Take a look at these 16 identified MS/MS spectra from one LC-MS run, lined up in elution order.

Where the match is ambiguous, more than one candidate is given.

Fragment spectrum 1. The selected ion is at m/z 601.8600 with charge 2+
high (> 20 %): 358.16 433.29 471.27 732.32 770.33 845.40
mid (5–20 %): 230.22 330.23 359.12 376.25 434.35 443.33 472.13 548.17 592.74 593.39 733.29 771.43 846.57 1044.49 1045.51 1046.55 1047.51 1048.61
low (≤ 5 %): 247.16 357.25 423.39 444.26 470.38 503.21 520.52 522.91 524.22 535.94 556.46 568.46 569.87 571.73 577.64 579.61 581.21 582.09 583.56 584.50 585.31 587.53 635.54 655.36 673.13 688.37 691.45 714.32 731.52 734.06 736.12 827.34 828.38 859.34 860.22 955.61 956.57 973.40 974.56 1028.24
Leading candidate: (tmt)-QLPSDGK(tmt) - 99%
Marked peaks: 330.23 (a(1)) | 358.16 (b(1)) | 376.25 (y(1)) | 433.29 (y(2)) | 434.35 (y(2) 13C) | 443.33 (a(2)) | 471.27 (b(2)) | 472.13 (b(2) 13C) | 548.17 (y(3)) | 592.74 (precursor-H2O^2) | 655.36 (b(4)) | 714.32 (y(5)-H2O) | 732.32 (y(5)) | 733.29 (y(5) 13C) | 770.33 (b(5)) | 771.43 (b(5) 13C) | 827.34 (b(6)) | 845.40 (y(6)) | 846.57 (y(6) 13C)

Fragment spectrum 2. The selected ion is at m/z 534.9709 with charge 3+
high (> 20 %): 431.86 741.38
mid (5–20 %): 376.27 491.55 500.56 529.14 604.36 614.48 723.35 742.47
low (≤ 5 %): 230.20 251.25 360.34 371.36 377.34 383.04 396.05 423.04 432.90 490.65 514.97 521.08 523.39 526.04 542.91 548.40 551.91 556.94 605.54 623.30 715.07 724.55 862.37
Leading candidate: (tmt)-RDFVDHLDK(tmt) - 99%
Marked peaks: 251.25 (b(2)^2) | 371.36 (y(4)^2) | 376.27 (y(1)) | 377.34 (y(1) 13C) | 431.86 (b(5)^2) | 491.55 (b(6)-H2O^2 or b(6)-NH3^2) | 500.56 (b(6)^2) | 529.14 (precursor-H2O^3) | 551.91 (y(7)^2) | 556.94 (b(7)^2) | 604.36 (y(3)) | 605.54 (y(3) 13C) | 614.48 (b(8)^2) | 723.35 (y(4)-H2O) | 724.55 (y(4)-H2O 13C) | 741.38 (y(4)) | 742.47 (y(4) 13C) | 862.37 (b(5))

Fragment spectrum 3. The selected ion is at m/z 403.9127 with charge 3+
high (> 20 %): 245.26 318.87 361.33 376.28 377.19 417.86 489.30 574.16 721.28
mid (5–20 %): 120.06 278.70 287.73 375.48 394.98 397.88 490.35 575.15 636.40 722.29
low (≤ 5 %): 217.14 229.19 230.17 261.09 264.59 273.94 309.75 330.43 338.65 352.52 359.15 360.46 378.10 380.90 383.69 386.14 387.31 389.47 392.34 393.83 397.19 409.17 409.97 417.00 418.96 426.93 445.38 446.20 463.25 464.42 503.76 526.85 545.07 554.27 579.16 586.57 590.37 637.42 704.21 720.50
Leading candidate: (tmt)-GTGEFIK(tmt) - 90%
Marked peaks: 120.06 (F immonium) | 245.26 (y(2)^2) | 278.70 (b(4)-H2O^2) | 287.73 (b(4)^2) | 318.87 (y(3)^2) | 361.33 (b(5)^2) | 376.28 (y(1)) | 377.19 (y(1) 13C) | 383.69 (y(4)^2) | 397.88 (precursor-H2O^3) | 417.86 (b(6)^2) | 489.30 (y(2)) | 490.35 (y(2) 13C) | 574.16 (b(4)) | 575.15 (b(4) 13C) | 636.40 (y(3)) | 637.42 (y(3) 13C) | 721.28 (b(5)) | 722.29 (b(5) 13C)

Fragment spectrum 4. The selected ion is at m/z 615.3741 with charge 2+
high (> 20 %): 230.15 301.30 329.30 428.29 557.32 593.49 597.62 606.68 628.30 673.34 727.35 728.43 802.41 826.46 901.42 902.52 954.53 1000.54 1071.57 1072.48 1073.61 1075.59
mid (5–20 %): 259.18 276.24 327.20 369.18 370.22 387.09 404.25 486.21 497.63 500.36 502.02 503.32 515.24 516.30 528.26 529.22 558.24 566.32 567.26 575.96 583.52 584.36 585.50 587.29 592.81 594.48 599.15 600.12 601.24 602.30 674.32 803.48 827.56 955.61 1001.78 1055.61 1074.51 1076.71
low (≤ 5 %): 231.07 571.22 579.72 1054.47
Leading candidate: (tmt)-VVEAVVQTR - 99%
Marked peaks: 259.18 (y(2)-NH3) | 276.24 (y(2)) | 301.30 (a(1)) | 329.30 (b(1)) | 387.09 (y(3)-NH3) | 404.25 (y(3)) | 428.29 (b(2)) | 486.21 (y(4)-NH3) | 503.32 (y(4)) | 557.32 (b(3)) | 558.24 (b(3) 13C) | 584.36 (y(5)-H2O) | 602.30 (y(5)) | 606.68 (precursor-H2O^2) | 628.30 (b(4)) | 673.34 (y(6)) | 674.32 (y(6) 13C) | 727.35 (b(5)) | 728.43 (b(5) 13C) | 802.41 (y(7)) | 803.48 (y(7) 13C) | 826.46 (b(6)) | 827.56 (b(6) 13C) | 901.42 (y(8)) | 902.52 (y(8) 13C) | 954.53 (b(7)) | 955.61 (b(7) 13C) | 1055.61 (b(8))

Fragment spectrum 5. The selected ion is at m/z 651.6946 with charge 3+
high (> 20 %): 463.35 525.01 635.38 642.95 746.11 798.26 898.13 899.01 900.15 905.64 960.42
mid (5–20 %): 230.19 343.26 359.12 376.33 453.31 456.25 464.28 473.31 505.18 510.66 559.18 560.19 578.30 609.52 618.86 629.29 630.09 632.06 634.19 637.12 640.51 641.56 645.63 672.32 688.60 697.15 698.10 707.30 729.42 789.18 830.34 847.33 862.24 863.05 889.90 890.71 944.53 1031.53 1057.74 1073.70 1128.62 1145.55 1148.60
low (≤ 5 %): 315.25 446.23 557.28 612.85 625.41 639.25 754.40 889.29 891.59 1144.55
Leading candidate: (tmt)-ESLIGYRPTEDSK(tmt) - 99%
Marked peaks: 376.33 (y(1)) | 446.23 (b(2)) | 453.31 (y(6)^2) | 463.35 (y(2)) | 464.28 (y(2) 13C) | 525.01 (b(7)^2) | 578.30 (y(3)) | 612.85 (y(8)^2) | 645.63 (precursor-H2O^3) | 672.32 (b(4)) | 688.60 (b(10)^2) | 707.30 (y(4)) | 729.42 (b(5)) | 746.11 (b(11)^2) | 754.40 (y(11)^2) | 798.26 (y(12)^2) | 905.64 (y(6)) | 1128.62 (b(8)-NH3) | 1145.55 (b(8))

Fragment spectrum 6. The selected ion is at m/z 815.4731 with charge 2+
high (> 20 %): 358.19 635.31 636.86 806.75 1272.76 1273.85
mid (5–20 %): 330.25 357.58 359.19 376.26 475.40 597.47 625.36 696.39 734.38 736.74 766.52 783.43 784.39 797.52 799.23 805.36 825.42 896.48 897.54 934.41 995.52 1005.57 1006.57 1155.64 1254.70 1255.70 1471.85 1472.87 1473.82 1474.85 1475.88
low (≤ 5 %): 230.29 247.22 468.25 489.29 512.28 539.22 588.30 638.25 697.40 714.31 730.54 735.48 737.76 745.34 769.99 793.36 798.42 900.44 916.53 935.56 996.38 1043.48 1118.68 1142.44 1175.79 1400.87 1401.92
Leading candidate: (tmt)-QPGLAEAVC(cam)VK(tmt) - 99%
Marked peaks: 330.25 (a(1)) | 358.19 (b(1)) | 376.26 (y(1)) | 475.40 (y(2)) | 512.28 (b(3)) | 588.30 (y(9)^2) | 597.47 (a(4)) | 625.36 (b(4)) | 635.31 (y(3)) | 636.86 (y(10)^2) | 696.39 (b(5)) | 697.40 (b(5) 13C) | 734.38 (y(4)) | 735.48 (y(4) 13C) | 797.52 (a(6)) | 805.36 (y(5)) | 806.75 (precursor-H2O^2) | 825.42 (b(6)) | 896.48 (b(7)) | 897.54 (b(7) 13C) | 916.53 (y(6)-H2O) | 934.41 (y(6)) | 935.56 (y(6) 13C) | 995.52 (b(8)) | 996.38 (b(8) 13C) | 1005.57 (y(7)) | 1006.57 (y(7) 13C) | 1118.68 (y(8)) | 1155.64 (b(9)) | 1272.76 (y(10)) | 1273.85 (y(10) 13C)

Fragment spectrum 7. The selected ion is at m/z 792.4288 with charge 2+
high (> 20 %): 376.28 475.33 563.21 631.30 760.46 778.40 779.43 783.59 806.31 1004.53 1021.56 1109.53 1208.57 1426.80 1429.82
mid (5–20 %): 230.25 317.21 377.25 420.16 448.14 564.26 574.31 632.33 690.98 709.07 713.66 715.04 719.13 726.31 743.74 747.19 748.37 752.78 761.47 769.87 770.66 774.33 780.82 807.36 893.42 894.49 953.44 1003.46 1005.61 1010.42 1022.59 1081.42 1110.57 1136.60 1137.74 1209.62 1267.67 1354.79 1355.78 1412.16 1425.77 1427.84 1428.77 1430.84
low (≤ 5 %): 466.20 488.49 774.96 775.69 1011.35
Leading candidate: (tmt)-SMDQDFGVVK(tmt) - 99%
Marked peaks: 317.21 (b(1)) | 376.28 (y(1)) | 377.25 (y(1) 13C) | 420.16 (a(2)) | 448.14 (b(2)) | 475.33 (y(2)) | 563.21 (b(3)) | 564.26 (b(3) 13C) | 574.31 (y(3)) | 631.30 (y(4)) | 632.33 (y(4) 13C) | 760.46 (y(5)-H2O) | 778.40 (y(5)) | 779.43 (y(5) 13C) | 783.59 (precursor-H2O^2) | 806.31 (b(5)) | 807.36 (b(5) 13C) | 893.42 (y(6)) | 894.49 (y(6) 13C) | 953.44 (b(6)) | 1003.46 (y(7)-H2O) | 1004.53 (y(7)-NH3) | 1005.61 (y(7)-NH3 13C) | 1010.42 (b(7)) | 1011.35 (b(7) 13C) | 1021.56 (y(7)) | 1022.59 (y(7) 13C) | 1109.53 (b(8)) | 1110.57 (b(8) 13C) | 1136.60 (y(8)) | 1137.74 (y(8) 13C) | 1208.57 (b(9)) | 1209.62 (b(9) 13C) | 1267.67 (y(9))

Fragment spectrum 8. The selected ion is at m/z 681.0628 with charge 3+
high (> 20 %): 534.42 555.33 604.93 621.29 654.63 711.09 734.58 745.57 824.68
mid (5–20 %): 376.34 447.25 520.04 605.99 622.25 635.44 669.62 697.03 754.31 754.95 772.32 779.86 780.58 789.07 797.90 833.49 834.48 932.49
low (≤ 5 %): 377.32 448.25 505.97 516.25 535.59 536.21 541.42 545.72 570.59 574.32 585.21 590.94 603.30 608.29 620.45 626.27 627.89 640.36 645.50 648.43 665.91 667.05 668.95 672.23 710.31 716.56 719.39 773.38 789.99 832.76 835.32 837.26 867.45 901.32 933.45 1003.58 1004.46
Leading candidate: (tmt)-ILNSDEHAVVISSAK(tmt) - 99%
Marked peaks: 376.34 (y(1)) | 377.32 (y(1) 13C) | 447.25 (y(2)) | 448.25 (y(2) 13C) | 516.25 (y(3)-H2O) | 520.04 (b(7)^2) | 534.42 (y(3)) | 535.59 (y(3) 13C) | 555.33 (b(8)^2) | 604.93 (b(9)^2) | 621.29 (y(4)) | 622.25 (y(4) 13C) | 635.44 (y(10)^2) | 640.36 (b(4)-NH3) | 654.63 (b(10)^2) | 711.09 (b(11)^2) | 734.58 (y(5)) | 745.57 (b(12)-H2O^2) | 754.31 (b(12)^2 or b(5)-H2O) | 772.32 (b(5)) | 773.38 (b(5) 13C) | 789.07 (b(13)-H2O^2) | 797.90 (b(13)^2) | 824.68 (b(14)-H2O^2) | 833.49 (y(6)) | 834.48 (y(6) 13C) | 901.32 (b(6)) | 932.49 (y(7)) | 933.45 (y(7) 13C)

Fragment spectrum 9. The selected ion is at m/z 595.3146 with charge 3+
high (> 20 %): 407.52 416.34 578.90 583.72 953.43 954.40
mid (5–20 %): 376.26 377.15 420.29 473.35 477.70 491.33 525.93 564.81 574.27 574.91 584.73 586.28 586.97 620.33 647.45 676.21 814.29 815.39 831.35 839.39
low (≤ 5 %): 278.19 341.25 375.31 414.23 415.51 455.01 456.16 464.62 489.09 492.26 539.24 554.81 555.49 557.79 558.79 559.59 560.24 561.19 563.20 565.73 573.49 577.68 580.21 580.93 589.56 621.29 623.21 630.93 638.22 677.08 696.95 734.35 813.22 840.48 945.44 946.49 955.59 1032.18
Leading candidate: (tmt)-ALFDYNPNEDK(tmt) - 99%
Marked peaks: 376.26 (y(1)) | 377.15 (y(1) 13C) | 414.23 (b(2)) | 416.34 (y(5)^2) | 473.35 (y(6)^2) | 491.33 (y(2)) | 492.26 (y(2) 13C) | 554.81 (y(7)^2) | 574.27 (b(8)-H2O^2 or b(8)-NH3^2) | 620.33 (y(3)) | 621.29 (y(3) 13C) | 647.45 (b(9)^2) | 676.21 (b(4)) | 677.08 (b(4) 13C) | 734.35 (y(4)) | 814.29 (y(5)-NH3) | 815.39 (y(5)-NH3 13C) | 831.35 (y(5)) | 839.39 (b(5)) | 840.48 (b(5) 13C) | 945.44 (y(6)) | 953.43 (b(6)) | 954.40 (b(6) 13C)

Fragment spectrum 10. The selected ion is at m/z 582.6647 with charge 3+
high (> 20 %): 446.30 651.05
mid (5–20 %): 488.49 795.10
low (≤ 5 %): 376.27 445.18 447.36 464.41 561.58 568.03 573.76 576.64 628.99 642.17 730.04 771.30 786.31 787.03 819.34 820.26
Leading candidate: (tmt)-TDPLDRPTFSVLR - 90%
Marked peaks: 446.30 (b(2)) | 447.36 (b(2) 13C) | 464.41 (b(6)^2) | 488.49 (y(8)^2) | 651.05 (y(11)^2) | 730.04 (b(11)^2) | 771.30 (b(5)) | 786.31 (b(12)^2) | 819.34 (y(7)) | 820.26 (y(7) 13C)

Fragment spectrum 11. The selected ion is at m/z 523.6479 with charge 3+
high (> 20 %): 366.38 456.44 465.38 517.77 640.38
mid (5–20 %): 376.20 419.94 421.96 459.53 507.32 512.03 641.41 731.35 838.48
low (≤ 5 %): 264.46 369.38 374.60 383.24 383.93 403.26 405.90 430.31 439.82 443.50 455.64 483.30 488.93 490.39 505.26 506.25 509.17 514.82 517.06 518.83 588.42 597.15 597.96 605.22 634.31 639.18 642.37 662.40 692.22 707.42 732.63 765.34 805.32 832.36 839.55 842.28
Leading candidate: (tmt)-SLPLPTPEEK(tmt) - 99%
Marked peaks: 366.38 (y(4)^2) | 369.38 (b(5)^2) | 376.20 (y(1)) | 419.94 (b(6)^2) | 456.44 (y(6)-H2O^2) | 459.53 (b(7)-H2O^2) | 465.38 (y(6)^2) | 505.26 (y(2)) | 506.25 (y(2) 13C) | 517.77 (precursor-H2O^3) | 634.31 (y(3)) | 640.38 (b(4)) | 641.41 (b(4) 13C) | 731.35 (y(4)) | 838.48 (b(6)) | 839.55 (b(6) 13C)

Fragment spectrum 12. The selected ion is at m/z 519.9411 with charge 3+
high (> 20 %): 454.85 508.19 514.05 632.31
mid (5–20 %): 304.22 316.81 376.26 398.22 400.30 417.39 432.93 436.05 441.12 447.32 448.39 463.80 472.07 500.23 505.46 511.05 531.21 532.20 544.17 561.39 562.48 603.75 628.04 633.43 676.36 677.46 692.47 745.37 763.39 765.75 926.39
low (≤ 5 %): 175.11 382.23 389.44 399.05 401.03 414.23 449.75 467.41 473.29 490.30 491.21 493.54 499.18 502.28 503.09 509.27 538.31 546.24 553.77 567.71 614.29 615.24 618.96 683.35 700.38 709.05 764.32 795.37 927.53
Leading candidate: (tmt)-ALFDSYTNLER - 99%
Marked peaks: 175.11 (y(1)) | 304.22 (y(2)) | 316.81 (y(5)^2) | 382.23 (b(5)^2) | 398.22 (y(6)^2) | 414.23 (b(2)) | 417.39 (y(3)) | 432.93 (y(7)-H2O^2) | 454.85 (b(6)-H2O^2) | 463.80 (b(6)^2) | 499.18 (y(8)^2) | 505.46 (b(7)-H2O^2) | 531.21 (y(4)) | 532.20 (y(4) 13C) | 561.39 (b(3)) | 614.29 (y(5)-H2O) | 628.04 (b(9)^2) | 632.31 (y(5)) | 633.43 (y(5) 13C) | 676.36 (b(4)) | 677.46 (b(4) 13C) | 692.47 (b(10)^2) | 745.37 (b(5)-H2O) | 763.39 (b(5)) | 764.32 (b(5) 13C) | 795.37 (y(6)) | 926.39 (b(6)) | 927.53 (b(6) 13C)

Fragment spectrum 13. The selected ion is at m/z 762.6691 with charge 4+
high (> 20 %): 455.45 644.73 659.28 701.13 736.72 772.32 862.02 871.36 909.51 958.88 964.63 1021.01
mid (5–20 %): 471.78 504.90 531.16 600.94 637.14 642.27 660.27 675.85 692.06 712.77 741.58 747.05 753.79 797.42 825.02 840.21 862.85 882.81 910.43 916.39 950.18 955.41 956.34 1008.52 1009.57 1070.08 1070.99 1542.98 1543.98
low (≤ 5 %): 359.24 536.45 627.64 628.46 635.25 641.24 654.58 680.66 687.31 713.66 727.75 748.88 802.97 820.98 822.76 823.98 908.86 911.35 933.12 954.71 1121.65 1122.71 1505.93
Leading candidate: (tmt)-EK(tmt)PEEESLAAPTWLVHLQQVER - 99%
Marked peaks: 359.24 (b(1)) | 455.45 (y(7)^2) | 471.78 (b(4)^2) | 504.90 (y(8)^2) | 531.16 (y(4)) | 536.45 (b(5)^2) | 600.94 (b(6)^2) | 641.24 (y(5)-H2O) | 642.27 (y(5)-NH3) | 644.73 (b(7)^2) | 659.28 (y(5)) | 660.27 (y(5) 13C) | 701.13 (b(8)^2) | 736.72 (b(9)^2) | 772.32 (y(6)) | 797.42 (b(17)^3) | 862.02 (b(12)-H2O^2) | 871.36 (b(12)^2) | 909.51 (y(7)) | 910.43 (y(7) 13C) | 958.88 (b(21)^3) | 1008.52 (y(8)) | 1009.57 (y(8) 13C) | 1021.01 (b(14)^2) | 1070.08 (b(15)^2) | 1121.65 (y(9)) | 1505.93 (y(12)) | 1542.98 (b(10)) | 1543.98 (b(10) 13C)

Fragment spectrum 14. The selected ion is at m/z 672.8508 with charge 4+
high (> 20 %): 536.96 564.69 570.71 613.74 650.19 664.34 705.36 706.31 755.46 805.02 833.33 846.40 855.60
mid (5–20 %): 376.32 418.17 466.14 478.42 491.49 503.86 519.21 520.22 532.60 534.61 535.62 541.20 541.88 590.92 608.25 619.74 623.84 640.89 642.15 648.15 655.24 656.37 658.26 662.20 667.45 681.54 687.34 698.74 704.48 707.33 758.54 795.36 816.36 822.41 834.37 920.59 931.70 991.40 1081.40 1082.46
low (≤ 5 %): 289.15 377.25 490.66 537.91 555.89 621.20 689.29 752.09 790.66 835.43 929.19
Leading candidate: (tmt)-QLHEFAITEPLVTFQGETENR - 99%
Marked peaks: 289.15 (y(2)) | 418.17 (y(3)) | 478.42 (b(6)^2) | 519.21 (y(4)) | 541.20 (y(9)^2) | 590.92 (y(10)^2) | 608.25 (b(3)) | 648.15 (y(5)) | 650.19 (b(9)^2) | 705.36 (y(6)) | 706.31 (y(6) 13C) | 795.36 (b(12)-H2O^2) | 816.36 (y(7)-NH3) | 833.33 (y(7)) | 834.37 (y(7) 13C) | 1081.40 (y(9))

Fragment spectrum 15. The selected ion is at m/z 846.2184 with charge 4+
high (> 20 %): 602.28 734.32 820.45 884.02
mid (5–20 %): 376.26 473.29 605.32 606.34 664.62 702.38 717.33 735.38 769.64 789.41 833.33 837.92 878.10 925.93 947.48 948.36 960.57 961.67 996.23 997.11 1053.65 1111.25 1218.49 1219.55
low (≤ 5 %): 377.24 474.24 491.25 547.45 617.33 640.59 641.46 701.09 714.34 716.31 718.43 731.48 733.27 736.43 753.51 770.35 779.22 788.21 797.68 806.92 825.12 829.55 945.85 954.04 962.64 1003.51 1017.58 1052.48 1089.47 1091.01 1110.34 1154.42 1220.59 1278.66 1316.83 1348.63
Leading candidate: (tmt)-YPLEIK(tmt)PPNQPLAAIDSENVENDK(tmt) - 99%
Marked peaks: 376.26 (y(1)) | 491.25 (y(2)) | 602.28 (b(6)^2) | 605.32 (y(3)) | 714.34 (b(4)-H2O) | 716.31 (y(4)-H2O) | 717.33 (y(4)-NH3) | 734.32 (y(4)) | 735.38 (y(4) 13C) | 820.45 (b(10)^2) | 833.33 (y(5)) | 884.02 (y(20)^3) | 947.48 (y(6)) | 960.57 (b(13)^2) | 996.23 (b(14)^2) | 1278.66 (y(9))

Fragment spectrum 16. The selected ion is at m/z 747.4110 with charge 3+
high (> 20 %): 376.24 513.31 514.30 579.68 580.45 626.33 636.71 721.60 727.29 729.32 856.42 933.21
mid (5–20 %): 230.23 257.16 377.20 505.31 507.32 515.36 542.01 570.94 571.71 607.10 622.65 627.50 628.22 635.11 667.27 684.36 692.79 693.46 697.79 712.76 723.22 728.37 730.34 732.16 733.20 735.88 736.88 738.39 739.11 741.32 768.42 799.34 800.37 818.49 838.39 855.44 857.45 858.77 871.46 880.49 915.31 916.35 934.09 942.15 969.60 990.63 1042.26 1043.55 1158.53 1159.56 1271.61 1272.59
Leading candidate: (tmt)-QENQWNELLETLHK(tmt) - 90%
Marked peaks: 257.16 (y(2)^2) | 376.24 (y(1)) | 377.20 (y(1) 13C) | 513.31 (y(2)) | 514.30 (y(2) 13C) | 542.01 (y(7)^2) | 570.94 (b(7)-H2O^2) | 579.68 (b(7)^2) | 626.33 (y(3)) | 636.71 (b(8)^2) | 692.79 (b(9)^2) | 727.29 (y(4)) | 728.37 (y(4) 13C) | 729.32 (b(4)) | 730.34 (b(4) 13C) | 741.32 (precursor-H2O^3) | 855.44 (b(12)-H2O^2) | 856.42 (y(5)) | 857.45 (y(5) 13C) | 915.31 (b(5)) | 916.35 (b(5) 13C) | 933.21 (b(13)^2 or y(13)-H2O^2) | 942.15 (y(13)^2) | 969.60 (y(6)) | 1158.53 (b(7)) | 1159.56 (b(7) 13C) | 1271.61 (b(8))

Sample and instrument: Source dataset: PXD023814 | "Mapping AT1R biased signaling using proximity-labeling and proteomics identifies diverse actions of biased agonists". The sample derives from Homo sapiens. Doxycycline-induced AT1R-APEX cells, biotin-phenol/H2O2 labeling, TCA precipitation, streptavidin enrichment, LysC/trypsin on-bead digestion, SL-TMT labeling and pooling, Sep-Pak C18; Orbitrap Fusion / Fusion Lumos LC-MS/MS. Sample details: material: cells (streptavidin-enriched proximity-labeled proteins); genotype: doxycycline-inducible AT1R-APEX overexpression; extract: biotin-streptavidin enrichment; method: TMT multiplexed labeling, Orbitrap. The sample was digested using trypsin. MS/MS fragmentation: CID. Fragments were measured at unit resolution, so match them within 0.5 m/z.